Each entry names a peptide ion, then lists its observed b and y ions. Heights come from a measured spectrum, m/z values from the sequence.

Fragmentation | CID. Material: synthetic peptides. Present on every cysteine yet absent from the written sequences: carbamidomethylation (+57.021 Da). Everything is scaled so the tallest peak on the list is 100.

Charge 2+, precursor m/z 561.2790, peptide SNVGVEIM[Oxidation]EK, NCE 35
202.082 27 b2
276.155 2 y2
301.151 21 b3
333.162 1 y5++
358.172 7 b4
411.207 1 y7++
423.191 16 y3
457.241 25 b5
460.742 25 y8++
517.763 3 y9++
536.275 20 y4
586.283 7 b6
665.317 75 y5
699.367 6 b7
764.386 18 y6
821.407 100 y7
846.403 2 b8
920.476 32 y8
975.445 11 b9
1034.519 1 y9

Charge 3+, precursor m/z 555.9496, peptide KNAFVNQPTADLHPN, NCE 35
184.090 1 y3++
230.114 24 y2
231.129 3 b4++
243.145 13 b2
280.663 4 b5++
298.145 1 y5++
314.182 4 b3
337.685 29 b6++
367.172 20 y3
401.714 96 b7++
432.714 100 y8++
450.240 6 b8++
461.251 31 b4
480.257 20 y4
496.743 8 y9++
500.764 12 b9++
536.283 17 b10++
560.319 35 b5
593.796 12 b11++
595.283 34 y5
603.299 8 y11++
650.338 8 b12++
666.321 26 y6
674.362 34 b6
676.833 6 y12++
718.868 26 b13++
767.368 24 y7
767.394 24 b14++
769.373 6 y14++
802.421 66 b7
864.421 96 y8
899.473 1 b8
992.480 1 y9
1000.521 1 b9
1071.558 1 b10
1186.585 1 b11

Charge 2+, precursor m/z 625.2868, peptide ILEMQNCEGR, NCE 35
175.119 1 y1
227.175 29 b2
232.140 14 y2
318.132 1 y5++
356.218 28 b3
361.183 16 y3
382.161 5 y6++
447.681 7 y7++
487.258 13 b4
512.203 32 y8++
521.214 28 y4
568.745 35 y9++
615.317 19 b5
635.257 65 y5
729.360 7 b6
763.315 59 y6
889.391 4 b7
894.356 84 y7
1018.433 7 b8
1023.398 100 y8
1075.455 3 b9
1136.482 4 y9

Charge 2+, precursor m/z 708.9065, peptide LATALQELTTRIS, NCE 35
219.134 2 y2
286.176 1 b3
345.711 1 y6++
357.213 1 b4
375.235 3 y3
410.232 1 y7++
470.297 2 b5
474.261 1 y8++
476.283 4 y4
530.803 1 y9++
566.322 1 y10++
577.330 6 y5
598.356 1 b6
599.843 100 b11++
616.846 1 y11++
652.364 1 y12++
656.385 31 b12++
690.414 5 y6
727.398 1 b7
819.457 2 y7
840.483 4 b8
941.530 2 b9
947.516 4 y8
1042.578 1 b10
1060.600 1 y9
1131.637 1 y10
1198.679 13 b11
1232.684 1 y11
1303.722 1 y12

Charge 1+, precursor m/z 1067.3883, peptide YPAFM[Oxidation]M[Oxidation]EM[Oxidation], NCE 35
332.160 2 b3
442.131 15 y3
479.229 5 b4
589.167 26 y4
626.264 30 b5
736.235 32 y5
773.300 22 b6
807.272 15 y6
902.342 100 b7
904.325 18 y7

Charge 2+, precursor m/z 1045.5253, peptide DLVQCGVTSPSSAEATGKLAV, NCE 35
302.207 1 y3
328.187 2 b3
430.302 2 y4
456.245 3 b4
487.324 13 y5
517.280 2 y11++
588.372 11 y6
609.322 1 y13++
616.276 7 b5
659.409 13 y7
673.297 4 b6
709.380 1 y15++
772.366 32 b7
788.451 13 y8
817.906 4 y17++
859.488 7 y9
873.413 38 b8
881.936 37 y18++
894.925 3 b18++
931.470 23 y19++
946.520 11 y10
951.467 44 b19++
960.445 36 b9
986.986 52 b20++
1033.552 3 y11
1057.498 1 b10
1130.605 100 y12
1144.530 5 b11
1217.637 60 y13
1231.562 4 b12
1302.599 6 b13
1318.685 67 y14
1417.753 5 y15
1431.642 13 b14
1474.775 18 y16
1502.679 13 b15
1603.727 16 b16
1634.805 13 y17
1660.748 4 b17
1762.864 2 y18
1788.843 2 b18
1861.932 1 y19
1901.927 1 b19

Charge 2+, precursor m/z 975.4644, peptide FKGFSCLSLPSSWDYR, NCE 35
276.171 1 b2
333.192 1 b3
338.182 16 y2
453.209 3 y3
464.223 1 b8++
480.261 3 b4
512.248 3 y8++
520.765 1 b9++
567.293 3 b5
569.292 1 b10++
612.306 1 y10++
639.289 4 y4
656.324 2 b12++
692.322 2 y11++
726.321 5 y5
727.323 6 b6
735.838 1 y12++
749.363 3 b13++
809.372 6 y13++
813.353 6 y6
837.883 2 y14++
840.407 18 b7
901.930 15 y15++
910.405 100 y7
927.439 14 b8
1023.489 18 y8
1040.523 50 b9
1110.521 26 y9
1137.576 3 b10
1223.605 8 y10
1224.608 5 b11
1311.640 3 b12
1383.636 7 y11
1470.668 14 y12
1497.719 2 b13
1612.746 29 b14
1617.737 4 y13
1674.758 18 y14
1775.810 3 b15
1802.853 1 y15

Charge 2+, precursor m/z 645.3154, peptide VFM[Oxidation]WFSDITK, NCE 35
247.144 9 b2
248.160 7 y2
361.245 5 y3
394.180 24 b3
476.271 13 y4
522.247 81 y8++
563.304 34 y5
580.259 12 b4
595.781 37 y9++
710.372 42 y6
727.327 19 b5
814.359 5 b6
896.451 100 y7
929.386 5 b7
1042.470 10 b8
1043.487 66 y8
1143.518 6 b9
1190.555 2 y9

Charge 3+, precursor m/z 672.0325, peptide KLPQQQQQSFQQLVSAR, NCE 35
242.186 8 b2
246.156 6 y2
273.174 1 y5++
298.182 1 b5++
333.188 49 y3
337.203 1 y6++
339.239 1 b3
362.211 2 b6++
401.233 5 y7++
426.240 7 b7++
432.257 63 y4
467.298 7 b4
474.767 10 y8++
490.270 14 b8++
518.283 4 y9++
533.786 12 b9++
545.341 38 y5
582.312 6 y10++
595.356 11 b5
607.320 24 b10++
646.341 9 y11++
673.399 1 y6
710.371 7 y12++
723.415 10 b6
735.378 34 b12++
774.400 14 y13++
791.920 60 b13++
801.458 43 y7
838.429 2 y14++
841.455 58 b14++
851.473 16 b7
884.971 16 b15++
886.956 100 y15++
920.489 11 b16++
943.498 8 y16++
948.526 18 y8
979.532 9 b8
1035.558 18 y9
1066.564 7 b9
1163.617 4 y10
1213.632 9 b10
1291.675 1 y11
1341.691 3 b11
1469.750 1 b12
1582.834 1 b13
1772.904 1 y15